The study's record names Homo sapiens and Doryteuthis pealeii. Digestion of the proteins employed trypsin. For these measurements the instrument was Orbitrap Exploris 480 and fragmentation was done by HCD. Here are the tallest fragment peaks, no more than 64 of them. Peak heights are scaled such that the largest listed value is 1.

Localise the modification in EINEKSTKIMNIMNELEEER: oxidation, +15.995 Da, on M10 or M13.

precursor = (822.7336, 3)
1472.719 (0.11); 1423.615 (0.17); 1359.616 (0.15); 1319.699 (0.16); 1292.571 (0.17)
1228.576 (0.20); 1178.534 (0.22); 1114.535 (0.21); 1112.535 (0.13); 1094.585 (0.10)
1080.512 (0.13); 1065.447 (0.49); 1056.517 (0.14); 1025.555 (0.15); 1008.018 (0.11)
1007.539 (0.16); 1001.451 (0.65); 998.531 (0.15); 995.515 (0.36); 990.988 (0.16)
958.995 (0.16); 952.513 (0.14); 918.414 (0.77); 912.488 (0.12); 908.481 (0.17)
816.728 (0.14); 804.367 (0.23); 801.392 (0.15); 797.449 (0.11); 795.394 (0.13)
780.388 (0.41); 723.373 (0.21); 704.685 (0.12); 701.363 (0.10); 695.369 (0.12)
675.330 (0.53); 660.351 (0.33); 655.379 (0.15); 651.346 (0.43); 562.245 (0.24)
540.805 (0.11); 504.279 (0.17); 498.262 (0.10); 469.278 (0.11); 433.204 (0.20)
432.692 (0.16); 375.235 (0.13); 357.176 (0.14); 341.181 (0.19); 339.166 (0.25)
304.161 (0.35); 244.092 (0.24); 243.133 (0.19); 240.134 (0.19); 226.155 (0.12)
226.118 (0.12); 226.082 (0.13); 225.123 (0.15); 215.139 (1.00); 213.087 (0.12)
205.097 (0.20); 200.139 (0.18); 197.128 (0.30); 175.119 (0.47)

Putting the modification on M13 matches y8+ at 1065.447, y9+ at 1178.534 and y10+ at 1292.571; putting it on M10 does not. The answer is M13, corresponding to EINEKSTKIMNIM(ox)NELEEER.

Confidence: near certain, 99%
Peak assignments:
215.139: a2+
918.414: y7+
1001.451: y8-CH4SO+
675.330: y5+
1065.447: y8+
175.119: y1+
304.161: y2+
339.166: b3-H2O+
244.092: internal-NE
562.245: y4+
804.367: y6+
1178.534: y9+
1114.535: y9-CH4SO+
1228.576: y10-CH4SO+
433.204: y3+
243.133: b2+
1292.571: y10+
1423.615: y11+
958.995: y16-CH4SO++
990.988: y16++
225.123: b2-H2O+
1025.555: b9-H2O+
1359.616: y11-CH4SO+
357.176: b3+
816.728: parent-H2O+++
1112.535: y18++
226.082: internal-NE-H2O